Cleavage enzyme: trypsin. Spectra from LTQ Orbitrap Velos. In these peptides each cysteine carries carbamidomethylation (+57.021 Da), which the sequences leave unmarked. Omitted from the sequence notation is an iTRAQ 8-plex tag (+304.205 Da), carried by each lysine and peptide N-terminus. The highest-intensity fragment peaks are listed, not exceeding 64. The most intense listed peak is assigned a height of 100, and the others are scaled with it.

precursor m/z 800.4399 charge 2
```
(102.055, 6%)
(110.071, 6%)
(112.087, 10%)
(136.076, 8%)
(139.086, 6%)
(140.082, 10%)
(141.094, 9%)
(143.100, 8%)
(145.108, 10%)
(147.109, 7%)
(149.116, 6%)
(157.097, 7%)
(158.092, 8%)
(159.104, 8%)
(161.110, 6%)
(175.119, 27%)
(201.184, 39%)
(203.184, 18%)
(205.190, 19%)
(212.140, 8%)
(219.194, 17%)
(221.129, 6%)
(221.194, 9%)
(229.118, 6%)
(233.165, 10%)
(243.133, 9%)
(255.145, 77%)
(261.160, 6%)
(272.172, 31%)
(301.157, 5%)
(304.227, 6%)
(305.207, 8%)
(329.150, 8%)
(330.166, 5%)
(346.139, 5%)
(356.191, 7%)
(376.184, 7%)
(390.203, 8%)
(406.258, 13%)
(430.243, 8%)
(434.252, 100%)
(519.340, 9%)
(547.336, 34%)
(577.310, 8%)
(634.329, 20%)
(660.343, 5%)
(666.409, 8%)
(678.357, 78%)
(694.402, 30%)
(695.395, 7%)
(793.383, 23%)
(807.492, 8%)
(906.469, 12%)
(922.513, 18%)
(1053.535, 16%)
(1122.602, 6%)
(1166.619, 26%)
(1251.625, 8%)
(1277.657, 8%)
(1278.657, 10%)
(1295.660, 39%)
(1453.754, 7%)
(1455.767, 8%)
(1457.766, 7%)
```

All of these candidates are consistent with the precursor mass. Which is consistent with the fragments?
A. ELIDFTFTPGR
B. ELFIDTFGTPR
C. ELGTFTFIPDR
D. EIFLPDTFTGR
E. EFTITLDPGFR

B: ELFIDTFGTPR. Compare the matched b and y ions: 9 for A, 14 for B, 5 for C, 9 for D and 3 for E.

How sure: very strong
What each peak is:
102.055  imm E
112.087  imm R-NH3
158.092  y1-NH3
175.119  y1
229.118  int ID
233.165  int LF-CO
255.145  y2-NH3
261.160  int LF
272.172  y2
330.166  int IDT
356.191  y3-NH3
376.184  int FID
406.258  a1
430.243  y4
434.252  b1
519.340  a2
547.336  b2
577.310  y5
660.343  y6-H2O
666.409  a3
678.357  y6
694.402  b3
793.383  y7
807.492  b4
906.469  y8
922.513  b5
1053.535  y9
1166.619  y10